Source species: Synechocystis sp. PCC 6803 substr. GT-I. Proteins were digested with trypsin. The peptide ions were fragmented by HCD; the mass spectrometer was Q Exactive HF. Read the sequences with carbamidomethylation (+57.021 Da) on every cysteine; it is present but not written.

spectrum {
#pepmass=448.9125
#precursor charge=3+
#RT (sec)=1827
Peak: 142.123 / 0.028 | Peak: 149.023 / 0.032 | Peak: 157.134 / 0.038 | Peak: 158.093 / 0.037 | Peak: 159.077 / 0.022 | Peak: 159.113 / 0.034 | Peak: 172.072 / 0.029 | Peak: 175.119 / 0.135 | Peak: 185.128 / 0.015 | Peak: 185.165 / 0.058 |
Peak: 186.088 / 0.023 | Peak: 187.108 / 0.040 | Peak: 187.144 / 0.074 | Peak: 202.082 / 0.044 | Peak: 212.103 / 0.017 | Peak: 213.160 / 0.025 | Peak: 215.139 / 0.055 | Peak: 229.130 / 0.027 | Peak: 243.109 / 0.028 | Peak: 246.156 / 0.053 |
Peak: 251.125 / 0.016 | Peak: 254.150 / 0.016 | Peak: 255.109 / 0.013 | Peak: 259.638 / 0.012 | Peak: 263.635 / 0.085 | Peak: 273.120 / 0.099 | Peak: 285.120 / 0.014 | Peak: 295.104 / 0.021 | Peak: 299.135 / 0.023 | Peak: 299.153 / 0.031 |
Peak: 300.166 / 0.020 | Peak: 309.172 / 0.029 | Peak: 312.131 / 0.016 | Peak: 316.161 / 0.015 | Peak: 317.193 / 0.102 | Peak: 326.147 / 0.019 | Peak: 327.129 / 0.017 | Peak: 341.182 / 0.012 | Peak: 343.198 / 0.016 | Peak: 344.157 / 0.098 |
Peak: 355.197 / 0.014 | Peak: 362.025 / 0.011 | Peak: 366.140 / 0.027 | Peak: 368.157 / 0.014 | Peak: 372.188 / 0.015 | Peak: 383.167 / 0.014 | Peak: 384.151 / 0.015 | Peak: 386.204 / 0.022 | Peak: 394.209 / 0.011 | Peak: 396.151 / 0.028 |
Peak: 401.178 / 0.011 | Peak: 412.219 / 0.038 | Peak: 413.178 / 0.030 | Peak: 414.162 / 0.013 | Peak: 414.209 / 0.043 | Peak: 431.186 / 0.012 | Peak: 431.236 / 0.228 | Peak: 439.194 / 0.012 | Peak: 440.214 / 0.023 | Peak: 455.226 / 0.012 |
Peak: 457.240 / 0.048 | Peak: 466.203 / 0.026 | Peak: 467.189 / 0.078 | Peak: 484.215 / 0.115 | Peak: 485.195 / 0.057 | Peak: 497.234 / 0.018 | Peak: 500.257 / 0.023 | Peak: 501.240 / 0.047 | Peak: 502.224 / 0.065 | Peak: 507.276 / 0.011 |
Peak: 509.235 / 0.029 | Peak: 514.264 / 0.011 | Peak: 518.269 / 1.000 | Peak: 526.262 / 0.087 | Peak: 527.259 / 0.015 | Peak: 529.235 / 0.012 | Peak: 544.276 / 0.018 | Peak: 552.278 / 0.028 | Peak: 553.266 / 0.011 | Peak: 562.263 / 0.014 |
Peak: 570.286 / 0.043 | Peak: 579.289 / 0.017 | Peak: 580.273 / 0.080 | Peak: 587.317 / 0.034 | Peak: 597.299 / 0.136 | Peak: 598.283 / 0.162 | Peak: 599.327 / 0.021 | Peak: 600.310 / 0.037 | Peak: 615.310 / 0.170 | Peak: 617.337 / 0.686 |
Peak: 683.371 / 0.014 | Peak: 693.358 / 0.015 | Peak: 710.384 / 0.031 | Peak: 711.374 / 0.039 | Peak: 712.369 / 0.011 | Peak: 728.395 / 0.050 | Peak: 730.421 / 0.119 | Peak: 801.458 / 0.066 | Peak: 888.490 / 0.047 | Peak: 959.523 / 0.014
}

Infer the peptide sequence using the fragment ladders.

For precursor m/z 448.9125 and charge 3+: neutral mass 1343.716 Da.

y ladder as read from the C-terminus, with water plus a proton (19.018) as the base:
y1 175.119: +156.101 = R
y2 246.156: +71.037 = A
y3 317.193: +71.037 = A
y4 431.236: +114.043 = N
y5 518.269: +87.033 = S
y6 617.337: +99.068 = V
y7 730.421: +113.084 = L/I
y8 801.458: +71.037 = A
y9 888.490: +87.032 = S
y10 959.523: +71.033 = A
Interval from the last y ion to the full peptide (MH+): 385.20 = a gap that this step does not resolve

b ions, from the N-terminus, starting at a proton (1.007):
b2 215.139: +214.132 = a gap, perhaps L/I + T
b4 386.204: +171.065 = a gap, perhaps G + N
b5 457.240: +71.036 = A
b6 544.276: +87.036 = S
b7 615.310: +71.034 = A
b8 728.395: +113.085 = L/I

Reading, N- to C-terminus: [214.132 Da][171.065 Da]ASALVSNAAR (unresolved stretches are given as masses). Mass does not tell L from I, so L stands for either.

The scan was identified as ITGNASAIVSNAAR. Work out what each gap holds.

IT weighs 214.132, for the gap of 214.132.
GN weighs 171.064, for the gap of 171.065.
Calculated mass 1343.716 Da; observed 1343.716 Da.

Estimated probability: 99%
Identified fragments: internal AI-CO 157.134 | y1-NH3 158.093 | internal TG 159.077 | internal VS-CO 159.113 | internal GN 172.072 | y1 175.119 | internal AI 185.128 | internal IV-CO 185.165 | internal NA 186.088 | internal VS 187.108 | a2 187.144 | internal SN 202.082 | internal IV 213.160 | b2 215.139 | y2-NH3 229.130 | internal GNA 243.109 | y2 246.156 | y5-NH3 2+ 251.125 | b3-H2O 254.150 | internal TGN-H2O 255.109 | y5 2+ 259.638 | internal TGN 273.120 | y3-NH3 300.166 | y6 2+ 309.172 | y3 317.193 | internal ASAI 343.198 | internal TGNA 344.157 | internal VSNA 372.188 | b4 386.204 | y4-NH3 414.209 | y4 431.236 | b5-NH3 440.214 | b5 457.240 | y5-H2O 500.257 | y5-NH3 501.240 | y5 518.269 | b6-H2O 526.262 | b6 544.276 | a7 587.317 | b7-H2O 597.299 | b7-NH3 598.283 | y6-H2O 599.327 | y6-NH3 600.310 | b7 615.310 | y6 617.337 | b8-H2O 710.384 | b8-NH3 711.374 | b8 728.395 | y7 730.421 | y8 801.458 | y9 888.490 | y10 959.523